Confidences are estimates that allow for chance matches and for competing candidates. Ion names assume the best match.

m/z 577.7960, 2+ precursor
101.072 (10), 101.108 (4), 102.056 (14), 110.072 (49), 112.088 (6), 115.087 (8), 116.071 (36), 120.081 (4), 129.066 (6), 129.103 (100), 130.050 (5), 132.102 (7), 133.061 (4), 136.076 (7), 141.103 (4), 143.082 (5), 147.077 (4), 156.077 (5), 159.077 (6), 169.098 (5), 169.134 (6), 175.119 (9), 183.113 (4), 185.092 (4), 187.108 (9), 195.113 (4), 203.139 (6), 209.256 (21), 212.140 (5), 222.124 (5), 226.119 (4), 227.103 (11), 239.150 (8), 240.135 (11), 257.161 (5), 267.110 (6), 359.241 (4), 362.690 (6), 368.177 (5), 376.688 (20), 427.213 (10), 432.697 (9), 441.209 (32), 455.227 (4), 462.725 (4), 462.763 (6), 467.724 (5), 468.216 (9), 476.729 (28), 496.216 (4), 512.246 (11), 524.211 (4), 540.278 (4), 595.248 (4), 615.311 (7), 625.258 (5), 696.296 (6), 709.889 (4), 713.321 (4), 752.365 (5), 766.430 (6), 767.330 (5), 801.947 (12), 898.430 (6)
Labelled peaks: y1 = 132.102; y2 = 203.139; y5 = 540.278; y9 = 898.430; b2 = 257.161; b6 = 615.311; b7 = 752.365; b7²⁺ = 376.688; b8²⁺ = 441.209; b9²⁺ = 476.729; b10²⁺ = 512.246; b2-H2O = 239.150; b2-NH3 = 240.135; b7-NH3²⁺ = 368.177; b8-NH3²⁺ = 432.697; b9-H2O²⁺ = 467.724; b9-NH3²⁺ = 468.216; a1 = 101.108; Q immonium = 101.072; E immonium = 102.056; H immonium = 110.072
Potential peptides:
1) KQTAGEHEAAI 99%
Elemental formula: C48H79N15O18
Monoisotopic mass: 1153.5728 Da
Precursor mass error: +4.1 ppm
Share of listed intensity explained: 40%
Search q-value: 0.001

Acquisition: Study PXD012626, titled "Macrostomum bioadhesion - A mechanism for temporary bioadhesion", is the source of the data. Derived from Macrostomum lignano. The sample: strain: DV1; material: tail tissue; extract: deglycosylated. Proteolytic enzyme: Lys-N. Tandem mass spectra were obtained on Q Exactive by means of HCD fragmentation.